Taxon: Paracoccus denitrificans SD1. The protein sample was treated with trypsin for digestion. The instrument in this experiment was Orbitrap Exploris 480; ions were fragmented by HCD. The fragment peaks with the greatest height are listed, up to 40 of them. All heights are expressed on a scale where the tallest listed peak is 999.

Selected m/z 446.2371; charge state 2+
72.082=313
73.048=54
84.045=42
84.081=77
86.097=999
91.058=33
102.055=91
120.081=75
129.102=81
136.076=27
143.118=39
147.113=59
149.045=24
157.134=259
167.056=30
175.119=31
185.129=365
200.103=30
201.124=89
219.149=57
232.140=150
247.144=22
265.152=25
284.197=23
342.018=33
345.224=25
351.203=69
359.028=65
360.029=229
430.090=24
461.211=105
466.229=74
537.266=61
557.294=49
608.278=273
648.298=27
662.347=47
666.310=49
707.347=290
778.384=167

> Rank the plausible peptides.
IAVFNDGR
Certainty: 0.99

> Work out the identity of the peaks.
imm(V): 72.082
imm(L/I): 86.097
imm(F): 120.081
a2: 157.134
y1: 175.119
b2: 185.129
int VF-CO: 219.149
y2: 232.140
int VF: 247.144
b3: 284.197
y4: 461.211
y5: 608.278
y6: 707.347
y7: 778.384

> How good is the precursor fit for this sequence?
The error is -1.5 ppm relative to the theoretical m/z of 446.2378.